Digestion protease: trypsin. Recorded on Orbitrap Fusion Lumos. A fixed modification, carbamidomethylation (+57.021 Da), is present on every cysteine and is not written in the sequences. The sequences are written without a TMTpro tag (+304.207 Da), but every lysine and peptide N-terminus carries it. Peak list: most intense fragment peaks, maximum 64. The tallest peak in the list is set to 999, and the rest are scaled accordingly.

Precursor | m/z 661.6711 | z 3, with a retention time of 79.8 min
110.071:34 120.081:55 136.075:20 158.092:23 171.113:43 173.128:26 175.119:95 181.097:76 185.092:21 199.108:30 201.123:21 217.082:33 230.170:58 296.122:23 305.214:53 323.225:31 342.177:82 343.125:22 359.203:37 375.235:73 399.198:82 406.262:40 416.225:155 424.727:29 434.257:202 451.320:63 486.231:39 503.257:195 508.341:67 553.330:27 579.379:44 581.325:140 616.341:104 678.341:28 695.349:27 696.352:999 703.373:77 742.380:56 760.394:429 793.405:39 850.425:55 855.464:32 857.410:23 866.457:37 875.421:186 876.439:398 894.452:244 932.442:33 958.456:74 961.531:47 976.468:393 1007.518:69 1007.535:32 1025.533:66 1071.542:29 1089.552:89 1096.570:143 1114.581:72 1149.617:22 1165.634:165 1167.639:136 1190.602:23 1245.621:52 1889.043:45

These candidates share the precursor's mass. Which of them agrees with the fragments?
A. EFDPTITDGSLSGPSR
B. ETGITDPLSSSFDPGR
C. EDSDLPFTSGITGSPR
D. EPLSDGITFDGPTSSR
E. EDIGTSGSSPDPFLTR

Answer: A

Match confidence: secure
Interpreted peaks: 120.081: imm F; 158.092: y1-NH3; 171.113: internal PT-CO; 173.128: internal SL-CO; 175.119: y1; 181.097: internal PT-H2O; 185.092: internal PS; 199.108: internal PT; 201.123: internal SL; 217.082: internal TD; 305.214: cleaved tag; 342.177: y3-NH3; 359.203: y3; 399.198: y4-NH3; 406.262: a1; 416.225: y4; 434.257: b1; 486.231: y5-NH3; 503.257: y5; 553.330: a2; 581.325: b2; 616.341: y6; 678.341: b3-H2O; 696.352: b3; 703.373: y7; 742.380: y8-H2O; 760.394: y8; 793.405: b4; 857.410: y9-H2O; 866.457: a5; 875.421: y9; 876.439: b5-H2O; 894.452: b5; 958.456: y10-H2O; 976.468: y10; 1007.535: b6; 1071.542: y11-H2O; 1089.552: y11; 1190.602: y12